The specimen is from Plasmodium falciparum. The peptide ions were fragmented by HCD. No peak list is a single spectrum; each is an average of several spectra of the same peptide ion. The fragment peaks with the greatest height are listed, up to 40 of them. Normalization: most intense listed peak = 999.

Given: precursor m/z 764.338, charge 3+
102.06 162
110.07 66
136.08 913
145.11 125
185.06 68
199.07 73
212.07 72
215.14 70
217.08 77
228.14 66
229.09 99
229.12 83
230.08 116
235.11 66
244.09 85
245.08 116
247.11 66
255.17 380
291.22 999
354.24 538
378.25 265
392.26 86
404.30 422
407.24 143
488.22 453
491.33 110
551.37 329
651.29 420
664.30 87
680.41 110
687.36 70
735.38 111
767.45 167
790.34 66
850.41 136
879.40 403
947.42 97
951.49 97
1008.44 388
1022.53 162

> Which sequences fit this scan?
(+144.10)-NNDYLDEYAS(+79.97)DSEFLK(+144.10)
Confidence: 95%

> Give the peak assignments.
Imm-E	102.06
Imm-Y	136.08
tag ion	145.11
internal-SE-H2O	199.07
internal-SE	217.08
internal-LD	229.12
internal-ND	230.08
internal-YA	235.11
internal-DE	245.08
y1	291.22
y2	404.30
b3	488.22
y3	551.37
b4	651.29
y4	680.41
y5	767.45
b6	879.40
y7-H3PO4	951.49
b7	1008.44
y8-H3PO4	1022.53

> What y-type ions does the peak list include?
y1, y2, y3, y4 and y5.

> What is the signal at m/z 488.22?
m/z 488.22 is labelled b3, which refers to the first 3 residues (NND), charge 1+.

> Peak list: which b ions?
b3, b4, b6 and b7.